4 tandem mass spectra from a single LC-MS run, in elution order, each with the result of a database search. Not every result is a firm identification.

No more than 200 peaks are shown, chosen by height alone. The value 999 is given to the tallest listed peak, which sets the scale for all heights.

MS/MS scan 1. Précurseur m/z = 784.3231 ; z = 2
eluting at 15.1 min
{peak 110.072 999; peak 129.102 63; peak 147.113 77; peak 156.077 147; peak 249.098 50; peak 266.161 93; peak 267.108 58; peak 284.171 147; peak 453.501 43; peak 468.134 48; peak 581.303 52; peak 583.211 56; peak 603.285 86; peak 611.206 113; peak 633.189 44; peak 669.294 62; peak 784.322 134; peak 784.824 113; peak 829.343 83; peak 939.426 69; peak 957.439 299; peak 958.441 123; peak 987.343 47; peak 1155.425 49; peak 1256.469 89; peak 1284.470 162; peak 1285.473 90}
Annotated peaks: 110.072 = Imm-H, 129.102 = y1-H2O, 147.113 = y1, 249.098 = internal EH-H2O, 266.161 = y2-H2O, 267.108 = internal EH, 284.171 = y2, 581.303 = y5, 583.211 = a5, 611.206 = b5, 669.294 = y11^2, 784.322 = precursor^2, 784.824 = precursor^2 isotope, 939.426 = y8-H2O, 957.439 = y8, 958.441 = y8 isotope, 987.343 = b8, 1155.425 = b10, 1284.470 = b11, 1285.473 = b11 isotope
Candidates, best first: {"DDNEHPQEPAEHK with a sodium ion in place of a proton (+21.982 Da); the site is not settled": "90%"}

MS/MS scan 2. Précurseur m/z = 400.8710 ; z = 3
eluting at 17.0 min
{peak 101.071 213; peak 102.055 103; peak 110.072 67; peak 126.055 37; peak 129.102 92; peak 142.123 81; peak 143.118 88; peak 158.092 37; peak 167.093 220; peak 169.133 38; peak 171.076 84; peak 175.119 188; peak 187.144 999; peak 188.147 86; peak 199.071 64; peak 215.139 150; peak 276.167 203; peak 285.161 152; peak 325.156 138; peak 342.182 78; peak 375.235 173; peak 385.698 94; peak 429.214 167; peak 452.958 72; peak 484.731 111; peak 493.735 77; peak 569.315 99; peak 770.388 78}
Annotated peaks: 102.055 = Imm-E, 110.072 = Imm-H, 158.092 = y1-NH3, 175.119 = y1, 187.144 = a2, 188.147 = a2 isotope, 215.139 = b2, 276.167 = y2, 285.161 = y4^2, 342.182 = y5^2, 375.235 = y3, 385.698 = y6^2, 429.214 = y7^2, 484.731 = y8-H2O^2, 493.735 = y8^2, 569.315 = y4, 770.388 = y6
Candidates, best first: {"TLESSNH[Carbamidomethyl]VTR": "90%"}
Calculated monoisotopic mass: 1199.5895 Da; Error: +1.4 ppm; Protein: Alpha-2-macroglobulin (A2M, F6RI47); Location: 1400-1409; Order taken from the database: T1-L2

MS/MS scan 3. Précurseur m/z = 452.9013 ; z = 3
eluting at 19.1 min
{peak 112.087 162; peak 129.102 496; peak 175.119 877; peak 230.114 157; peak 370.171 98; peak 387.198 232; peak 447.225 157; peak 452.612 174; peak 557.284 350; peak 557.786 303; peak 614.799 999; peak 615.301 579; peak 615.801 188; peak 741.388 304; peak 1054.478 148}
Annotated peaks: 112.087 = Imm-R-NH3, 175.119 = y1, 370.171 = y3-NH3, 387.198 = y3, 447.225 = precursor-NH3^3, 557.284 = y10^2, 557.786 = y10^2 isotope, 614.799 = y11^2, 615.301 = y11^2 isotope, 615.801 = y11^2 2nd isotope, 741.388 = y7
Candidates, best first: {"KDSERPSGIPDR": "90%"}
Calculated monoisotopic mass: 1355.6793 Da; Error: +2.0 ppm; Protein: Immmunoglobulin lambda light chain variable region (IGL, A0A0A1E417); Location: 68-79; Order taken from the database: S3-R5, P6-I9, P10-D11

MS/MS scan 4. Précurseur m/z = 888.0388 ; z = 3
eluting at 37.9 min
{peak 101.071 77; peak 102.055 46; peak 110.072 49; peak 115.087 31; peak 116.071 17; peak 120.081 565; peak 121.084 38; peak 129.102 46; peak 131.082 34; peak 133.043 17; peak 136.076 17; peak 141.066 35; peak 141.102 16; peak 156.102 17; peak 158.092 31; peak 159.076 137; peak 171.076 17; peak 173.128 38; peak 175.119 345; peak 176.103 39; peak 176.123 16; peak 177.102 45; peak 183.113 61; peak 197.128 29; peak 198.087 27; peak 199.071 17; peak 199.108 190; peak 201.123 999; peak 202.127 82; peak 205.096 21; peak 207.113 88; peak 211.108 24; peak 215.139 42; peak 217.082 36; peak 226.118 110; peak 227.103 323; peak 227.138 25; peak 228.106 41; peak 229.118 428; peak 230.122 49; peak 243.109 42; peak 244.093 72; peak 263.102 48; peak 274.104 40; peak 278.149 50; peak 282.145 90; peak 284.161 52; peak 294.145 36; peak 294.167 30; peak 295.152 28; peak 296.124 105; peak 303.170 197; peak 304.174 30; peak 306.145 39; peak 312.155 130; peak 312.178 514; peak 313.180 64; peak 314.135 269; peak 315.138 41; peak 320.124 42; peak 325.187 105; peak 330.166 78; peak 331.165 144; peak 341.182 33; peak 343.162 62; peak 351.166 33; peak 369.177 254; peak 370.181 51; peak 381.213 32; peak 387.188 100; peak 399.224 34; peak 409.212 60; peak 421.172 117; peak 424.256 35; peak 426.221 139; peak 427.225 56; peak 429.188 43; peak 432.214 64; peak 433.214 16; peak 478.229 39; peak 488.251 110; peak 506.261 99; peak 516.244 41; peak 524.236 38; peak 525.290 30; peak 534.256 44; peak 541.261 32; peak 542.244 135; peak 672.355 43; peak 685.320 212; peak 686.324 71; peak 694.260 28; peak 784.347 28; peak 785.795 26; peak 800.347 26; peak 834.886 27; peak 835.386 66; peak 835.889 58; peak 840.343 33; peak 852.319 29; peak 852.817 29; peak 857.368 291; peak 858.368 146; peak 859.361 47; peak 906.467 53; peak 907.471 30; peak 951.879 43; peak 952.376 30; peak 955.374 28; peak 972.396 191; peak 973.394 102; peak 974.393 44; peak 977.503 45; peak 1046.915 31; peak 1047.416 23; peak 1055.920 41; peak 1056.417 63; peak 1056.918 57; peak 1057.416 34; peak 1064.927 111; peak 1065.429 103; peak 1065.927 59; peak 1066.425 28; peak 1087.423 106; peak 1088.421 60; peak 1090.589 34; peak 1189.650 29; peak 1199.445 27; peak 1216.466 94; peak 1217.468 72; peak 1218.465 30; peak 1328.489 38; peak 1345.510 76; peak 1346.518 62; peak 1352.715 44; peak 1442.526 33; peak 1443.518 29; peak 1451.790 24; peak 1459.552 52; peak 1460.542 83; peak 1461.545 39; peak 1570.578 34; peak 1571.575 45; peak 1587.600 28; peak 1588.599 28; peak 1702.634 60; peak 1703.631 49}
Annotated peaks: 101.071 = Imm-Q, 102.055 = Imm-E, 110.072 = Imm-H, 120.081 = Imm-F, 121.084 = Imm-F isotope, 131.082 = internal TG-CO, 133.043 = Imm-C(cam), 141.066 = internal TG-H2O, 158.092 = y1-NH3, 159.076 = internal TG, 175.119 = y1, 176.123 = y1 isotope, 177.102 = internal GF-CO, 197.128 = internal LT-H2O, 199.071 = internal ES-H2O, 199.108 = internal PE-CO, 201.123 = a2, 202.127 = a2 isotope, 205.096 = internal GF, 211.108 = b2-H2O, 215.139 = internal LT, 217.082 = internal ES, 227.103 = internal PE, 228.106 = internal PE isotope, 229.118 = b2, 230.122 = b2 isotope, 243.109 = internal QN, 244.093 = internal N[Deamidated]Q, 294.167 = y2-H2O, 296.124 = internal PES-H2O, 306.145 = internal TGF, 312.155 = b3-H2O, 312.178 = y2, 313.180 = y2 isotope, 314.135 = internal PES, 315.138 = internal PES isotope, 330.166 = b3, 343.162 = y5^2, 369.177 = b4-H2O, 370.181 = b4-H2O isotope, 387.188 = b4, 426.221 = y3, 427.225 = y3 isotope, 429.188 = y7^2, 506.261 = a5, 516.244 = b5-H2O, 525.290 = y4, 534.256 = b5, 542.244 = internal PESLN[Deamidated], 685.320 = y5, 686.324 = y5 isotope, 785.795 = y13-NH3^2, 800.347 = y6, 840.343 = y7-NH3, 857.368 = y7, 858.368 = y7 isotope, 951.879 = y16^2, 952.376 = y16^2 isotope, 955.374 = y8-NH3, 972.396 = y8, 973.394 = y8 isotope, 974.393 = y8 2nd isotope, 1055.920 = y18-H2O^2, 1056.417 = y18-NH3^2, 1056.918 = y18-NH3^2 isotope, 1057.416 = y18-NH3^2 2nd isotope, 1064.927 = y18^2, 1065.429 = y18^2 isotope, 1065.927 = y18^2 2nd isotope, 1066.425 = y18^2 3rd isotope, 1087.423 = y9, 1088.421 = y9 isotope, 1199.445 = y10-NH3, 1216.466 = y10, 1217.468 = y10 isotope, 1218.465 = y10 2nd isotope, 1328.489 = y11-NH3, 1345.510 = y11, 1346.518 = y11 isotope, 1442.526 = y12-NH3, 1443.518 = y12-NH3 isotope, 1459.552 = y12, 1570.578 = y13-NH3, 1571.575 = y13-NH3 isotope, 1587.600 = y13, 1588.599 = y13 isotope, 1702.634 = y14, 1703.631 = y14 isotope
Candidates, best first: {"DLTGFPESLN[Deamidated]QNEEDDGDC[Carbamidomethyl]VNHR": "75%", "DLTGFPESLNQN[Deamidated]EEDDGDC[Carbamidomethyl]VNHR": "10%", "DLTGFPESLNQ[Deamidated]NEEDDGDC[Carbamidomethyl]VNHR": "10%"}
Protein: Alpha-2-macroglobulin (A2M, F6RI47); Location: 626-648

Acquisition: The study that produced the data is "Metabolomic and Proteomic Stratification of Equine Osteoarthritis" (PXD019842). In terms of species, the sample is from Equus caballus. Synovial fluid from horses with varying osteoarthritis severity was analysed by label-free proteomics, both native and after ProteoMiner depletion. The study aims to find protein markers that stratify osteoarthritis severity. The protease used was trypsin. Mass spectrometer: Q Exactive.